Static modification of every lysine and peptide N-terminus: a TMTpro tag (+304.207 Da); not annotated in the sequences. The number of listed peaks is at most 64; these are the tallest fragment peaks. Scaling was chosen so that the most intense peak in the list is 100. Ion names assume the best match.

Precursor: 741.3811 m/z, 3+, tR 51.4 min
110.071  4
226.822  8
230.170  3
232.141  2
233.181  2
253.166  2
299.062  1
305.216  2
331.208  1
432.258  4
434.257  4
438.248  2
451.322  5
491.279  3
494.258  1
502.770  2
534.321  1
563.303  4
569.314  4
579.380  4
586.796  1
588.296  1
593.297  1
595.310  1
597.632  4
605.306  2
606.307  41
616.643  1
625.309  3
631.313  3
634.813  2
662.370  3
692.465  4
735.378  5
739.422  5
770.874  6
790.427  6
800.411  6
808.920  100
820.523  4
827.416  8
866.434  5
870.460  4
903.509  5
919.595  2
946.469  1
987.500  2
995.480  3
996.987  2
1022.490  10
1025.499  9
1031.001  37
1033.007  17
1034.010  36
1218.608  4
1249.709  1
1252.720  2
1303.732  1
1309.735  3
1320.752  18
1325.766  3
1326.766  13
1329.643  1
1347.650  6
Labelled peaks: y2 +GR = 232.14 | y3 +V = 331.21 | y4 +T = 432.26 | y5 +H = 569.31 | y7 +GL = 739.42 | y8 +M = 870.46 | y11 +QGY = 1218.61 | y12 +E = 1347.65 | y14++ +LR = 808.92 | y15++ +D = 866.43 | b2 +GE = 491.28 | b3 +D = 606.31 | b5++ +LR = 438.25 | b6++ +E = 502.77 | b8++ +QG = 595.31 | b11++ +YMG = 770.87 | b12++ +L = 827.42 | b14++ +HT = 946.47 | y12-H2O = 1329.64 | y14-NH3++ = 800.41 | b3-H2O = 588.30 | b6-NH3 = 987.50 | b6-NH3++ = 494.26 | b8-NH3++ = 586.80 | prec-H2O+++ = 735.38 | immonium H = 110.07 | tag ion = 305.22
Suggested sequence: GEDLREQGYMGLHTVGR, firm
Mods: only the fixed ones | Chemical formula: C88[13C]7H153N27[15N]2O30S | Theoretical neutral mass: 2221.1234 Da | Precursor mass error: -0.9 ppm | Intensity explained: 50% | Bond coverage: 12 of 16 | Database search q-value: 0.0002 | Measured neutral mass: 2221.121 Da | Order not fixed by the main ion series: G1-E2, L4-R5, Q7-G8, G16-R17

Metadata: The digesting enzyme was trypsin. MS/MS acquired on Orbitrap Fusion Lumos.